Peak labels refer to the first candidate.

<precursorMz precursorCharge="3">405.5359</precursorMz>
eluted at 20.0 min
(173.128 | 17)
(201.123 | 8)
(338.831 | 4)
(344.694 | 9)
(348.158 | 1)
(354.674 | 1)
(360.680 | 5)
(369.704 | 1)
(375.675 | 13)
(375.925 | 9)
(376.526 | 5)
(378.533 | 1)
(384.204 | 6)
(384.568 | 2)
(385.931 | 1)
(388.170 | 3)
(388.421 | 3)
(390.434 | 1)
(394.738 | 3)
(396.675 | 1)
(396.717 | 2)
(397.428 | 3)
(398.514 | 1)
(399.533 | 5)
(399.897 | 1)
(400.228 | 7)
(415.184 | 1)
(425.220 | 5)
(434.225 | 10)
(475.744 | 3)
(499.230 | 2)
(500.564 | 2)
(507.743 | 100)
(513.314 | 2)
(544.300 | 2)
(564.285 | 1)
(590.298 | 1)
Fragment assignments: {"507.743": "y(8)++", "173.128": "a(2)", "434.225": "y(7)++", "201.123": "b(2)", "384.204": "parent-CH4SO+++", "425.220": "y(7)-H2O++", "376.526": "y(9)+++", "399.533": "parent-H2O+++", "338.831": "y(8)+++", "475.744": "y(8)-CH4SO++", "499.230": "y(8)-NH3++", "369.704": "y(6)++", "564.285": "y(9)++", "348.158": "b(3)"}
ID: SLM[Oxidation]EQQGHLR
Confidence: 90%
Modifications: oxidation on M3 | Calculated mass: 1213.5874 Da | Error: -1.2 ppm | Share of listed intensity explained: 69% | Backbone bonds with an ion: 4 of 9 | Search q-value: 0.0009 | Taxon: Mus musculus | Measured neutral mass: 1213.586 Da | Order not fixed by the main ion series: Q5-R10

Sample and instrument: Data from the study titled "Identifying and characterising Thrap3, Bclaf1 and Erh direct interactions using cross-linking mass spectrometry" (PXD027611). The sample material stems from Mus musculus. Recorded for this sample: strain: mouse embryonic stem cells; material: nuclear extract; treatment: DSSO cross-linking; extract: anti-ARID1A immunoprecipitation, high-pH reversed-phase fractionated. Digested with trypsin. Measured on Orbitrap Fusion Lumos (CID).